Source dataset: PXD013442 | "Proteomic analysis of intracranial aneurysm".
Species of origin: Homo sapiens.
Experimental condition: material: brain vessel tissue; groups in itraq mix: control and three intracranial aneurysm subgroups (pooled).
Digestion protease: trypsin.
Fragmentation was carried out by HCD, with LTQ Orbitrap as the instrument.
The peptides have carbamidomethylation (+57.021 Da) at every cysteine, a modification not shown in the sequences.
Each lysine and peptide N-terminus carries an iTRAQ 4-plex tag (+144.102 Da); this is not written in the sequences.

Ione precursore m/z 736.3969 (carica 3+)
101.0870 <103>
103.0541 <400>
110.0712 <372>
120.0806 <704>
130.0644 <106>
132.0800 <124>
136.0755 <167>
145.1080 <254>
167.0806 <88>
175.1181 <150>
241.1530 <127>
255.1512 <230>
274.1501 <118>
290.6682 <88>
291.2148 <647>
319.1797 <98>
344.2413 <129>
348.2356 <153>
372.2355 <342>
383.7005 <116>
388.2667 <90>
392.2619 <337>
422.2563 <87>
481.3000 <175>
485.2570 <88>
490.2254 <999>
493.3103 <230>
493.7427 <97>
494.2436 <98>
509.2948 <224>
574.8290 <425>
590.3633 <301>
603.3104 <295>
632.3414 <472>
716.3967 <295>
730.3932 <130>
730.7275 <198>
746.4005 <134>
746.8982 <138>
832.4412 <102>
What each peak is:
175.1181  y1 +R
574.8290  y10^2
632.3414  y11^2 +D
746.4005  y13^2 +LD
274.1501  b1 +E
490.2254  b3 +TD
603.3104  b4 +L
716.3967  b5 +L
485.2570  y4-17
832.4412  y7-17
730.3932  p-18^3
730.7275  p-17^3
120.0806  immonium F
145.1080  tag ion
746.8982  y13^2 iso1
ID: ETDLLLDDSLVSIFGNRR (90%)
Molecular formula: C93[13C]3H159N26[15N]O32
Explained intensity: 48%
Bonds covered: 7 of 17
Protein's organism: Homo sapiens
Residues whose order the peaks leave open: T2-D3, L6-D7, S9-R17